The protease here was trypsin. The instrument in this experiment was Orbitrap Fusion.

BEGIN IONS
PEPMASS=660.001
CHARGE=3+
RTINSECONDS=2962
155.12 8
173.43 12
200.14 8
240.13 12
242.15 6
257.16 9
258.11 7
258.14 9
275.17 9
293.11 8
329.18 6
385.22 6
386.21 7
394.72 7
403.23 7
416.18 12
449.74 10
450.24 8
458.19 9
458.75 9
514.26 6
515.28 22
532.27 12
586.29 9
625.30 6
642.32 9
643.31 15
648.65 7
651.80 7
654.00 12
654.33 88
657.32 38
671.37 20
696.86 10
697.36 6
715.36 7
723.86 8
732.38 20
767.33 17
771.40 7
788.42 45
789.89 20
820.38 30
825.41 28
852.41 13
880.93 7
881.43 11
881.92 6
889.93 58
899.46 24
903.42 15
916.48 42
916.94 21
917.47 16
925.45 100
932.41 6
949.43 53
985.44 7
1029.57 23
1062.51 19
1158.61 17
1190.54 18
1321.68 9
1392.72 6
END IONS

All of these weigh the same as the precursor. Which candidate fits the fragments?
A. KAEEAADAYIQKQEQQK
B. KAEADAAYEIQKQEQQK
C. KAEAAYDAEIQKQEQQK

Pick B, KAEADAAYEIQKQEQQK.

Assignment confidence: 99%
Peak assignments:
* 200.14 = b2
* 242.15 = int(IQ)
* 257.16 = y2-H2O
* 258.11 = int(QE)
* 258.14 = y2-NH3
* 275.17 = y2
* 293.11 = int(YE)
* 329.18 = b3
* 385.22 = y3-H2O
* 386.21 = y3-NH3
* 394.72 = y6++
* 403.23 = y3
* 449.74 = y7-H2O++
* 450.24 = y7-NH3++
* 458.75 = y7++
* 514.26 = y4-H2O
* 515.28 = y8++
* 532.27 = y4
* 586.29 = b6
* 642.32 = y5-H2O
* 643.31 = y5-NH3
* 654.00 = precursor-H2O+++
* 654.33 = precursor-NH3+++
* 657.32 = b7
* 696.86 = y11++
* 715.36 = b13-NH3++
* 723.86 = b13++
* 732.38 = y12++
* 771.40 = y6-NH3
* 788.42 = y6
* 789.89 = y13++
* 820.38 = b8
* 825.41 = y14++
* 852.41 = b15++
* 880.93 = y15-H2O++
* 881.43 = y15-H2O++ isotope
* 889.93 = y15++
* 899.46 = y7-NH3
* 916.48 = y7
* 916.94 = y16-NH3++
* 925.45 = y16++
* 932.41 = b9-NH3
* 949.43 = b9
* 1029.57 = y8
* 1062.51 = b10
* 1158.61 = y9
* 1321.68 = y10
* 1392.72 = y11